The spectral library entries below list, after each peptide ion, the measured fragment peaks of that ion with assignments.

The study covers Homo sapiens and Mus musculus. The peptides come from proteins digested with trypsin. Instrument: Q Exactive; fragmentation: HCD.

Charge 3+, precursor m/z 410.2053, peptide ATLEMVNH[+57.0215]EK
86.097, 100% immonium L/I | 87.056, 3% immonium N | 95.061, 8% | 100.076, 19% | 101.071, 7% | 102.056, 16% immonium E |
104.053, 9% immonium M | 107.061, 5% | 110.060, 6% | 110.072, 38% immonium H | 120.081, 30% | 125.071, 5% |
127.087, 9% | 129.103, 34% y1-H2O+ | 130.087, 11% y1-NH3+ | 133.043, 23% | 136.076, 16% | 143.118, 4% |
145.097, 23% a2+ | 147.113, 15% y1+ | 157.134, 14% | 167.081, 5% | 167.093, 4% | 173.092, 16% b2+ |
173.129, 12% | 175.119, 28% | 187.144, 28% | 197.129, 16% | 215.139, 28% | 233.095, 3% |
233.165, 14% | 243.134, 18% | 246.127, 6% | 251.150, 6% | 258.145, 5% y2-H2O+ | 261.164, 14% |
279.147, 10% | 298.096, 6% | 318.122, 5% | 322.187, 7% | 335.150, 16% | 335.690, 8% |
407.698, 8% y6++ | 434.219, 7% | 436.230, 14% | 448.727, 4% | 463.214, 14% y7-H2O++ | 472.220, 8% y7++ |
513.742, 8% | 521.251, 25% | 528.763, 6% y8++ | 549.313, 9% | 557.288, 15% | 558.279, 5% |
559.754, 9% | 584.279, 14% y4+ | 666.324, 5% y5-NH3+ | 668.283, 5% | 681.280, 5% | 683.347, 14% y5+ |
797.349, 6% | 814.389, 17% y6+ | 925.418, 3% y7-H2O+ | 943.435, 9% y7+
Estimated probability: 0.90

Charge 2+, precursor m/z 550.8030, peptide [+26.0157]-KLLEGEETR
83.061, 7% | 84.045, 24% immonium E-H2O | 84.081, 45% immonium K-NH3 | 86.097, 64% immonium L/I | 88.040, 6% | 95.061, 6% |
101.071, 12% | 102.055, 22% immonium E | 110.072, 15% | 110.097, 20% | 111.056, 5% | 120.081, 24% |
127.087, 5% | 127.123, 39% a1+ | 129.102, 41% | 130.086, 11% | 133.043, 5% | 136.076, 30% |
147.113, 18% | 155.118, 54% b1+ | 158.093, 6% y1-NH3+ | 175.119, 34% y1+ | 181.061, 5% | 187.144, 6% |
197.128, 9% | 199.072, 5% | 201.124, 6% | 217.082, 19% | 223.180, 10% | 233.165, 11% |
240.134, 5% | 240.207, 6% a2+ | 242.114, 10% | 245.077, 15% | 246.182, 5% | 251.176, 5% b2-NH3+ |
268.202, 13% b2+ | 272.173, 7% | 276.167, 36% y2+ | 312.179, 7% | 354.713, 6% | 355.213, 10% |
369.221, 6% | 381.287, 5% b3+ | 383.724, 5% | 386.240, 9% | 405.209, 5% y3+ | 411.248, 8% |
427.241, 5% | 482.311, 5% | 529.288, 6% | 541.802, 5% parent-H2O++ | 542.289, 100% parent-NH3++ | 591.273, 21% y5+ |
651.351, 5% | 708.422, 5% | 709.422, 7% | 720.315, 22% y6+ | 757.364, 6% | 766.439, 9% |
825.443, 5% b7+ | 833.399, 62% y7+ | 853.473, 12% | 946.485, 24% y8+
Estimated probability: 0.85